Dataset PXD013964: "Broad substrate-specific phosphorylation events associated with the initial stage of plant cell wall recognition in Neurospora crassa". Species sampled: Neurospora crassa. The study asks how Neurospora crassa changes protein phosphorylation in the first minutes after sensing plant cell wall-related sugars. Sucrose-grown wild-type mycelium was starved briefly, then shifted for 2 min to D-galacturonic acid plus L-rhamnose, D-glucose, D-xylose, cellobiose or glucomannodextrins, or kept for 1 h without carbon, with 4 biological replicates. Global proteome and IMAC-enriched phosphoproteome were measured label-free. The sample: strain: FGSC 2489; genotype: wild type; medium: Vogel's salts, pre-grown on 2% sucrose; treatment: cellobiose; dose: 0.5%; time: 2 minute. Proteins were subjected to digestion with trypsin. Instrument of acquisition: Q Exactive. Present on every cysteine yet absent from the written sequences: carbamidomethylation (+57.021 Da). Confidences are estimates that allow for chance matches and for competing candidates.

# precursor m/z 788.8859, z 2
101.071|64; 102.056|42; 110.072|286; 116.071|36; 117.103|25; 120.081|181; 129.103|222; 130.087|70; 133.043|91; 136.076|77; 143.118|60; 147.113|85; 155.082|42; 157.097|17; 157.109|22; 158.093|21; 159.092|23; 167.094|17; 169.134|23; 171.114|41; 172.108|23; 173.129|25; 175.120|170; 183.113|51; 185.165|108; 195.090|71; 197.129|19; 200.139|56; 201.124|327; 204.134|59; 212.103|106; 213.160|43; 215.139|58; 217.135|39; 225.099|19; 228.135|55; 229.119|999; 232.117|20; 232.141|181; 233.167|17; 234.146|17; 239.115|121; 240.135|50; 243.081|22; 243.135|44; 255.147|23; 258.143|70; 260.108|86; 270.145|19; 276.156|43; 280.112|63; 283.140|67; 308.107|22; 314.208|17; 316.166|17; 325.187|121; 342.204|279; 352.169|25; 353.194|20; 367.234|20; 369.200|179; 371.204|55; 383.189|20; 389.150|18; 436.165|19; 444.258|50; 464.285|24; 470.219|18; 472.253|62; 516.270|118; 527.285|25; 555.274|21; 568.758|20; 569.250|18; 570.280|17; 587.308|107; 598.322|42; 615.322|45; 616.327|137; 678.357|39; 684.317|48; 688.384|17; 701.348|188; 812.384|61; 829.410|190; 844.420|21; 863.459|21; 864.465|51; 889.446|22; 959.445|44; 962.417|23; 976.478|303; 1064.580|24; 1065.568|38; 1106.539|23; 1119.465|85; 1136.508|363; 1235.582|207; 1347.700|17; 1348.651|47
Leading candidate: VEIVCFQNAFHGR
ID confidence: almost certain, 99%
Mods: only the fixed ones | Formula: C70H105N21O19S | Calculated monoisotopic mass: 1575.7616 Da | Matched intensity: 65% | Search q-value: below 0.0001 | Protein match: Acetylornithine aminotransferase, mitochondrial (arg-8, Q9P3I3) | Residues: 187-199 | Organism: Neurospora crassa | Residues the ladder does not order: V1-E2
Fragment annotation: 229.119 [b(2)], 1136.508 [y(9)], 201.124 [a(2)], 976.478 [y(8)], 110.072 [imm H], 342.204 [b(3)], 1235.582 [y(10)], 829.410 [y(7)], 701.348 [y(6)], 232.141 [y(2)], 120.081 [imm F], 369.200 [y(3)], 175.120 [y(1)], 516.270 [y(4)], 185.165 [int(IV-28)], 587.308 [y(5)], 133.043 [imm C(cam)], 260.108 [int(VC)], 195.090 [int(HG)], 101.071 [imm Q], 280.112 [int(CF-28)], 812.384 [y(7)-17], 215.139 [int(EI-28)], 684.317 [y(6)-17], 1348.651 [y(11)], 243.135 [int(EI)], 959.445 [y(8)-17], 213.160 [int(IV)], 102.056 [imm E], 157.109 [y(1)-18], 308.107 [int(CF)], 158.093 [y(1)-17], 568.758 [y(9)(2+)], 436.165 [int(CFQ)], 470.219 [int(NAFH)], 167.094 [int(HG-28)], 314.208 [a(3)], 570.280 [y(5)-17]